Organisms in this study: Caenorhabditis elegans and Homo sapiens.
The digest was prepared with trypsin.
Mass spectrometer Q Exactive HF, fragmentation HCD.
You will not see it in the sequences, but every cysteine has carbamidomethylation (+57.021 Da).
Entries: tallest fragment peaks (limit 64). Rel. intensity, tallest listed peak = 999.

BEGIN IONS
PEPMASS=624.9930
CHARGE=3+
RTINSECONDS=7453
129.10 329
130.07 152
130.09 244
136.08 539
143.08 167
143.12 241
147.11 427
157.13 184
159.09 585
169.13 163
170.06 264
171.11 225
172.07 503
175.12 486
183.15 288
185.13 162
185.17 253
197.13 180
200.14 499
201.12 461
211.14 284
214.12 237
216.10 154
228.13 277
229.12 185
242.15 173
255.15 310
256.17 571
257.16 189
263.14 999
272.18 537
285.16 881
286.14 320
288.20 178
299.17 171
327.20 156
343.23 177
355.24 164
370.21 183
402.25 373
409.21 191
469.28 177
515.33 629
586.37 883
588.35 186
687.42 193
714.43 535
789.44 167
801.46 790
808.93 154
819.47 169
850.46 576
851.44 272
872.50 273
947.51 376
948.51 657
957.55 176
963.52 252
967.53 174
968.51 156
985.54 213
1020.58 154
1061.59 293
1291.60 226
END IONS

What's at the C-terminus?
It is arginine (R).

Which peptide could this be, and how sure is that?
AAIVNIGSDCASQALNLR (confidence 99%)

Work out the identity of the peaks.
175.12  y(1) +R
288.20  y(2) +L
402.25  y(3) +N
515.33  y(4) +L
586.37  y(5) +A
714.43  y(6) +Q
801.46  y(7) +S
872.50  y(8) +A
1291.60  y(12)
143.08  b(2) +AA
256.17  b(3) +I
355.24  b(4) +V
469.28  b(5) +N
285.16  int. NIG
299.17  int. ALN
327.20  int. IVN

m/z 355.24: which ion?
That's b(4) at m/z 355.24, in other words the first 4 residues (AAIV), charge 1+.